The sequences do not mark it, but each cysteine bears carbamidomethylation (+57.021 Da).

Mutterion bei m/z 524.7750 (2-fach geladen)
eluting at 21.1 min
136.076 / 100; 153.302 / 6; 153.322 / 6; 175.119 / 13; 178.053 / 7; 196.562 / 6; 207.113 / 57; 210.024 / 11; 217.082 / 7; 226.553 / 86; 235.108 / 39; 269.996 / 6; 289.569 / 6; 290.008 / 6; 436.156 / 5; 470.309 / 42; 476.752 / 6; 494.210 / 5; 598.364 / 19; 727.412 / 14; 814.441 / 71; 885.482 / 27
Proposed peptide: YASEQPVVR (prob. 99%)
Monoisotopic mass: 1047.5349 Da | Error: +0.5 ppm | Bond coverage: 6 of 8 | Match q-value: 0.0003 | From protein: L-glutamate gamma-semialdehyde dehydrogenase (SAMN02745226_00308, A0A1M7RXH5) | Position in protein: 159-167
Interpreted peaks:
136.076 / 100 Y immonium; 153.302 / 6 ?; 153.322 / 6 ?; 175.119 / 13 y1; 178.053 / 7 ?; 196.562 / 6 ?; 207.113 / 57 a2; 210.024 / 11 ?; 217.082 / 7 internal-SE; 226.553 / 86 ?; 235.108 / 39 b2; 269.996 / 6 ?; 289.569 / 6 ?; 290.008 / 6 ?; 436.156 / 5 ?; 470.309 / 42 y4; 476.752 / 6 ?; 494.210 / 5 ?; 598.364 / 19 y5; 727.412 / 14 y6; 814.441 / 71 y7; 885.482 / 27 y8

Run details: The sample is from Fervidobacterium gondwanense DSM 13020. Recorded for this sample: strain: DSM 13020; genome: CP126501. Cleaved with trypsin. Acquisition was done on Orbitrap Exploris 480.